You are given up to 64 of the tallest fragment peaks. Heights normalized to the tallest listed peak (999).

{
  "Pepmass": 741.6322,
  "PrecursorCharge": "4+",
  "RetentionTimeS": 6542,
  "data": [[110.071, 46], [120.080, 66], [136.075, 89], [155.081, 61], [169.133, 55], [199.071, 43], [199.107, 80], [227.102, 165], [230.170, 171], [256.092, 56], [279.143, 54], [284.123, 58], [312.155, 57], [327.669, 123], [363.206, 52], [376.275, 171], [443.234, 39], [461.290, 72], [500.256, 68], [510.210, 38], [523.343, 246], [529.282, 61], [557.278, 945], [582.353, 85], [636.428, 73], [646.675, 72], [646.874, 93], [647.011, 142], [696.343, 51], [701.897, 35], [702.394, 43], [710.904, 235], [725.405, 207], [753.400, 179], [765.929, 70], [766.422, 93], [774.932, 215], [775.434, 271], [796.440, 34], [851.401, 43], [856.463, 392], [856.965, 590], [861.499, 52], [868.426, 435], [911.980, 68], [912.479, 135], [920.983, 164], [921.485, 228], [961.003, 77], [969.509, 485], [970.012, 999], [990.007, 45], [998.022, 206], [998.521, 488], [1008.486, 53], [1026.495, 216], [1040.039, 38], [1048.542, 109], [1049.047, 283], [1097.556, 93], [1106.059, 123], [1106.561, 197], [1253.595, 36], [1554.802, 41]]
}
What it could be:
* RQASGGPVDTGPEYQQELERELFK(tmt) [very high]
Mods: a TMT 6/10/11-plex tag on K24
Monoisotopic mass: 2962.4988 Da
Error: +0.3 ppm
Share of listed intensity explained: 91%
Source protein: ATP synthase peripheral stalk subunit F6, mitochondrial (ATP5PF, A0ABI7YEX0)
Protein positions: 67-90
Neutral mass: 2962.500 Da
Order not fixed by the main ion series: R1-S4, L18-E19, R20-E21
Peak assignments: {"970.012": "y13++ 13C", "557.278": "b6", "856.965": "y11++ 13C", "998.521": "y14++ 13C", "969.509": "y13++", "868.426": "b9", "856.463": "y11++", "775.434": "y10++ 13C", "523.343": "y2", "710.904": "y9++", "921.485": "y12++ 13C", "1026.495": "b11", "774.932": "y10++", "725.405": "a8", "998.022": "y14++", "1106.561": "y16++ 13C", "753.400": "b8", "376.275": "y1", "230.170": "tag ion", "227.102": "PE internal", "920.983": "y12++", "647.011": "y13+++ 13C", "912.479": "y12-NH3++", "327.669": "b7++", "1106.059": "y16++", "1048.542": "y15++", "646.874": "y8++", "766.422": "y10-NH3++", "136.075": "imm Y", "582.353": "y7++", "199.107": "PE-CO internal", "961.003": "y13-NH3++", "636.428": "y3", "646.675": "y13+++", "461.290": "y5++", "765.929": "y10-H2O++", "911.980": "y12-H2O++", "500.256": "b5", "120.080": "imm F", "529.282": "a6", "155.081": "GP internal", "284.123": "GPE internal", "312.155": "PVD internal", "279.143": "b6++", "1008.486": "b11-H2O", "702.394": "y9-NH3++", "851.401": "b9-NH3", "443.234": "b4", "1040.039": "y15-NH3++", "701.897": "y9-H2O++"}

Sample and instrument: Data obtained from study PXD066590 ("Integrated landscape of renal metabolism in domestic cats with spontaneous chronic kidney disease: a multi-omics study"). The specimen is from Felis catus. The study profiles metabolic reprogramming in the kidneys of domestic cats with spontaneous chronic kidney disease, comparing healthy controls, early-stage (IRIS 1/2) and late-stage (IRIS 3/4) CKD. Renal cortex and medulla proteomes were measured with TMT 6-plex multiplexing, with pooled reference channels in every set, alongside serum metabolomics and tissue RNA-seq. Sample conditions: material: kidney medulla. The digesting enzyme was trypsin. MS/MS acquired on Orbitrap Fusion Lumos.